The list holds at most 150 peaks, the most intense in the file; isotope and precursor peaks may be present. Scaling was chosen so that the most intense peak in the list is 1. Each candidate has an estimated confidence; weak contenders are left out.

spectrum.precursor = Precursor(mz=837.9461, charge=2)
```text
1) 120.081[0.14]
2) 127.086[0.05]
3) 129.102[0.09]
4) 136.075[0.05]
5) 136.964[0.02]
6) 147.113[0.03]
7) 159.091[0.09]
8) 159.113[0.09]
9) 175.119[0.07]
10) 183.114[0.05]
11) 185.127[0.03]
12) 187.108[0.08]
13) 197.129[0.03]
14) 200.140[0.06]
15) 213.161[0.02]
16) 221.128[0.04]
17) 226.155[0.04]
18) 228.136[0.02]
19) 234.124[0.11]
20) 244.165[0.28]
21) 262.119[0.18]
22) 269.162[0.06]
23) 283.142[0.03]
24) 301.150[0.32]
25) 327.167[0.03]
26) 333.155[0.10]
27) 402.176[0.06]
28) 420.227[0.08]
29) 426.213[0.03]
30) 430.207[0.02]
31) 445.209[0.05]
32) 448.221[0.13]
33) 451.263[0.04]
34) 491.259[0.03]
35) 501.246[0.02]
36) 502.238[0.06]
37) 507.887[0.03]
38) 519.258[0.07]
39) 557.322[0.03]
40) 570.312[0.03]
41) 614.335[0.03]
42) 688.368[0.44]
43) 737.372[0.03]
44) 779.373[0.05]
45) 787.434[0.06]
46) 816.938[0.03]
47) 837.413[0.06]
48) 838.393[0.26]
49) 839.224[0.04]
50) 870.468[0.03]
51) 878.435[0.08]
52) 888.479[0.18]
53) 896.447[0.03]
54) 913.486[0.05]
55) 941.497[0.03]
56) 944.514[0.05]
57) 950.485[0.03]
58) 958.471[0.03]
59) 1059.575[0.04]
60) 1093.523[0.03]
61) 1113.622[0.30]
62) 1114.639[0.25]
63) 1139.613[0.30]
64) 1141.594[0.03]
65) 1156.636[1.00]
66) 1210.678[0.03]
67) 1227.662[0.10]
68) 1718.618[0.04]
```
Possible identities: {"SVNFAPK(carb)TVPAFEPK": 0.90}
Modifications: carbamylation on K7 | Theoretical neutral mass: 1673.8777 Da | Mass error: -0.0 ppm | Share of listed intensity explained: 65% | Cleavages seen: 10 of 14 | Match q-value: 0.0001 | Stretches of unproven order: S1-V2, P10-E13
Ions assigned: 120.081 = Imm-F | 129.102 = y1-H2O | 147.113 = y1 | 159.113 = a2 | 187.108 = b2 | 197.129 = int. VP | 226.155 = y2-H2O | 234.124 = int. NF-CO | 244.165 = y2 | 262.119 = int. NF | 269.162 = int. PK(carb) | 283.142 = b3-H2O | 301.150 = b3 | 333.155 = int. NFA | 430.207 = b4-H2O | 445.209 = int. PAFE | 448.221 = b4 | 491.259 = a5 | 501.246 = b5-H2O | 502.238 = b5-NH3 | 519.258 = b5 | 570.312 = y10-NH3++ | 614.335 = y11++ | 688.368 = y6 | 787.434 = y7 | 870.468 = y8-H2O | 888.479 = y8 | 1059.575 = y9 | 1139.613 = y10-NH3 | 1156.636 = y10 | 1227.662 = y11

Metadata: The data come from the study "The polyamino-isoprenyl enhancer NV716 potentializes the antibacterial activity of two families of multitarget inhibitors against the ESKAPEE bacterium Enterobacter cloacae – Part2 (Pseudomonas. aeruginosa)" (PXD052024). This sample is of Pseudomonas aeruginosa BWHPSA046 origin. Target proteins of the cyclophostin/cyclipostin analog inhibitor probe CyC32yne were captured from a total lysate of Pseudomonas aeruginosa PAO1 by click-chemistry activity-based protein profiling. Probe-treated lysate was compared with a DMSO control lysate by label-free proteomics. The sample: strain: PAO1; material: total cell lysate; extract: streptavidin enrichment of desthiobiotin-clicked proteins. Proteins were digested with trypsin. The mass spectrometer was Q Exactive Plus. Fragment peaks have been charge-reduced to 1+ wherever their charge could be determined.